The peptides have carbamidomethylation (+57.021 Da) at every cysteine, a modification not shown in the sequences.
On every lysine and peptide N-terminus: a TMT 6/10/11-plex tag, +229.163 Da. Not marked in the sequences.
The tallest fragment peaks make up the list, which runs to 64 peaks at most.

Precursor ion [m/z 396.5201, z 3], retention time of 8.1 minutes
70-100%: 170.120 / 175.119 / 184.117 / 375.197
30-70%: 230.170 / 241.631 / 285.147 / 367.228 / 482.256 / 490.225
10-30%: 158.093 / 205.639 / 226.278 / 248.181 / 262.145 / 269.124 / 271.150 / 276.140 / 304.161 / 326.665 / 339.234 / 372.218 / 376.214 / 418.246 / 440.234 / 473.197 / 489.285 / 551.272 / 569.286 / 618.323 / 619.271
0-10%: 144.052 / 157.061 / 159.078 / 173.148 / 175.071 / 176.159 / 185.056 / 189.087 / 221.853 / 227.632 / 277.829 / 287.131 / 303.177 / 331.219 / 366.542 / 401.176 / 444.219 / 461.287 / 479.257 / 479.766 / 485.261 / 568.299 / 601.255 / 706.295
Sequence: HDSEN(+0.98)AER (secure)
Monoisotopic mass: 1186.5417 Da | Precursor error: -2.7 ppm | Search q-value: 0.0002 | Order not shown by the fragments: none
Assigned peaks:
  175.119 y1
  304.161 y2
  375.197 y3
  490.225 y4
  619.271 y5
  706.295 y6
  367.228 b1
  184.117 b1^2
  482.256 b2
  241.631 b2^2
  569.286 b3
  285.147 b3^2
  158.093 y1-NH3
  287.131 y2-NH3
  473.197 y4-NH3
  601.255 y5-H2O
  551.272 b3-H2O
  276.140 b3-H2O^2
  339.234 a1
  230.170 cleaved tag

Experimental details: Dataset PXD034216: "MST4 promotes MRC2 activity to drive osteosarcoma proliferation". Sample from Homo sapiens. Sample conditions: strain: SaOS-2; material: osteosarcoma cells; tmt mix: MST4 overexpression and empty vector control, three replicates each. The proteins had been digested by trypsin. For these measurements the instrument was Orbitrap Fusion and fragmentation was done by HCD.